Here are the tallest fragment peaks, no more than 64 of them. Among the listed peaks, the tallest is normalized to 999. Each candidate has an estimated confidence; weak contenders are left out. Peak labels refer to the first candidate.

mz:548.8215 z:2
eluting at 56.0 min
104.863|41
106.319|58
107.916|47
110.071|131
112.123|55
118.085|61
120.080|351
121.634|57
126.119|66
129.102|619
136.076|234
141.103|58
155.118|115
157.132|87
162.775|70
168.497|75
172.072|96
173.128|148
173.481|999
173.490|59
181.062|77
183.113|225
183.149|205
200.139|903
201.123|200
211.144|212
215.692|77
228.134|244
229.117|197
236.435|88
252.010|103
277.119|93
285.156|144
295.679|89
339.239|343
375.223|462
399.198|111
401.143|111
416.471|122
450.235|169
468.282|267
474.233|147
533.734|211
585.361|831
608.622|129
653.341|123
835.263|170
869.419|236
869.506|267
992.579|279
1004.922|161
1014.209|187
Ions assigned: 118.09 -> y1, 200.14 -> a2, 228.13 -> b2, 229.12 -> y2-H2O, 285.16 -> internal-LNG, 339.24 -> internal-PIK, 375.22 -> y3, 399.20 -> b4, 468.28 -> internal-PIKE, 585.36 -> y5, 869.51 -> y8
First choice: NLNGLPIKEV (prob. 0.99)
Modified residues: none
Formula: C49H85N13O15
Calculated monoisotopic mass: 1095.6288 Da
Precursor error: -0.3 ppm
Share of listed intensity explained: 36%
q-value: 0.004
Protein's organism: Homo sapiens
Measured neutral mass: 1095.628 Da

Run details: Organism of origin: Homo sapiens. Recorded for this sample: run type: fraction series; strain: SK-N-MC expressing HLA-A*02:01; material: cells; health: Ewing sarcoma; treatment: untreated; extract: HLA class I peptides (bb7.2 immunoprecipitation); fraction: 10. The experiment did not involve protease digestion of the sample. Instrument = Orbitrap Fusion.